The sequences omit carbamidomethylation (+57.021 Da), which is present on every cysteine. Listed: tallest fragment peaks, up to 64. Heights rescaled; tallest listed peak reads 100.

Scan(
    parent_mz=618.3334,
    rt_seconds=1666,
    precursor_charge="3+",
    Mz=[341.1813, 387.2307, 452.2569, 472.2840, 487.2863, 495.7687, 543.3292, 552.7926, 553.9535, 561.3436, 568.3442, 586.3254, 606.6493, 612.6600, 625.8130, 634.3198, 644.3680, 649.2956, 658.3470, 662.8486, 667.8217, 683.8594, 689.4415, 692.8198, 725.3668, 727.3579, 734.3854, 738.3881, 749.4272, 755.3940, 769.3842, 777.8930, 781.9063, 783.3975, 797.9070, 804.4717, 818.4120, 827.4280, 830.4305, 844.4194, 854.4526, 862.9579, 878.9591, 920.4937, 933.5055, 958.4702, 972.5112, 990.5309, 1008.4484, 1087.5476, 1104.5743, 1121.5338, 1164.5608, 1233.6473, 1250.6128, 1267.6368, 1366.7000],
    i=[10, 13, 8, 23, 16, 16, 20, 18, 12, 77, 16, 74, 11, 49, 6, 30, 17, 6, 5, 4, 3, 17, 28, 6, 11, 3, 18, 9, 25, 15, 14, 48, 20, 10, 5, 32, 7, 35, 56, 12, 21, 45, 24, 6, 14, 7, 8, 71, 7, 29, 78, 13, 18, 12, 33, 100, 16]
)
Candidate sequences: {"KAVSTVYNGEDKPGFLK": "confident"}
Mods: none
Calculated monoisotopic mass: 1851.9731 Da
Precursor mass error: +2.9 ppm
Explained intensity: 70%
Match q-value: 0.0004
What each peak is:
- y_5, 561.3436
- y_6, 689.4415
- y_7, 804.4717
- y_8, 933.5055
- y_9, 990.5309
- y_9++, 495.7687
- y_10, 1104.5743
- y_10++, 552.7926
- y_11, 1267.6368
- y_11++, 634.3198
- y_12, 1366.7000
- y_12++, 683.8594
- y_13++, 734.3854
- y_14++, 777.8930
- y_15++, 827.4280
- y_16++, 862.9579
- b_5, 487.2863
- b_7, 749.4272
- b_9, 920.4937
- b_11, 1164.5608
- y_9-H2O, 972.5112
- y_10-NH3, 1087.5476
- y_11-NH3, 1250.6128
- y_11-NH3++, 625.8130
- y_13-H2O++, 725.3668
- y_14-NH3++, 769.3842
- y_15-H2O++, 818.4120
- y_16-NH3++, 854.4526
- b_6-H2O, 568.3442
- parent-NH3+++, 612.6600
- int. DKP, 341.1813

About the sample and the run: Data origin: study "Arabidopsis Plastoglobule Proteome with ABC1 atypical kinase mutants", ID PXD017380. Sample species: Arabidopsis thaliana. Recorded for this sample: strain: Col-0; time: 2.5 weeks growth; medium: soil, 16 hour photoperiod. Enzyme used for proteolysis: trypsin. Run on Q Exactive.